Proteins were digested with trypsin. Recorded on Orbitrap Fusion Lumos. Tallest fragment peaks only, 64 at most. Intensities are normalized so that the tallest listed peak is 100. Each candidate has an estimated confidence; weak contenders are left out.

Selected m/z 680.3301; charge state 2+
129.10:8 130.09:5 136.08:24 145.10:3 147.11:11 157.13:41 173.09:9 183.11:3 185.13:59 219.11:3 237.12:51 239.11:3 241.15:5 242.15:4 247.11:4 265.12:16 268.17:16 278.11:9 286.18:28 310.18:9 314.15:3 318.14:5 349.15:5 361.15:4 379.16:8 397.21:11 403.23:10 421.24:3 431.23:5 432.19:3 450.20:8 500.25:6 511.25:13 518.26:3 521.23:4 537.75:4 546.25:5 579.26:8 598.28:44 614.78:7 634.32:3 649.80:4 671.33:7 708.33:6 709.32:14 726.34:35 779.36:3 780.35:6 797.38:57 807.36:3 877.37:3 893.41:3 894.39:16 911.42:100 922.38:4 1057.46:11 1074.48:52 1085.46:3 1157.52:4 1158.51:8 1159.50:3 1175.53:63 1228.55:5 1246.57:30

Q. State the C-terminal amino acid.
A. K = lysine.

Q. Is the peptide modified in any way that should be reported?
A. No reportable modification.

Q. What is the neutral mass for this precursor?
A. Neutral mass = 2 × (m/z − 1.00728) = 1358.646 Da.

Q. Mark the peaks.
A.
ion	m/z
y1-H2O	129.10
y1-NH3	130.09
imm(Y)	136.08
int AT-CO	145.10
y1	147.11
a2	157.13
int AT	173.09
b2	185.13
int TY-CO	237.12
int TY-H2O	247.11
int TY	265.12
b3-H2O	268.17
int YN	278.11
b3	286.18
y2	310.18
int NAQ	314.15
int YNA	349.15
int TYN-H2O	361.15
int TYN	379.16
y3	397.21
b4-H2O	431.23
int ATYN	450.20
y4	511.25
y9++	537.75
b5-NH3	546.25
y10-H2O++	579.26
y5	598.28
y11-H2O++	614.78
b6	634.32
precursor-H2O++	671.33
y6-H2O	708.33
y6-NH3	709.32
y6	726.34
y7-H2O	779.36
y7-NH3	780.35
y7	797.38
y8-H2O	893.41
y8-NH3	894.39
y8	911.42
y9-NH3	1057.46
y9	1074.48
y10-H2O	1157.52
y10-NH3	1158.51
y10	1175.53
y11-H2O	1228.55
y11	1246.57

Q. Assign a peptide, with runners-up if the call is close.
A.
1. IATYNAQSNSYK, firm

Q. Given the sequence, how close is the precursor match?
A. -0.7 ppm, based on a calculated m/z of 680.3306.

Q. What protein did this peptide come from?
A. DUF4270 domain-containing protein (CTM59_10005, A0A2M8TKG4), residues 392 to 403 (not unique: other genes encoding it, 11).

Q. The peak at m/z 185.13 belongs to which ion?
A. The signal at m/z 185.13 corresponds to b2, namely the first 2 residues (IA), charge 1+.

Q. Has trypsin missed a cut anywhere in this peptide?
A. No.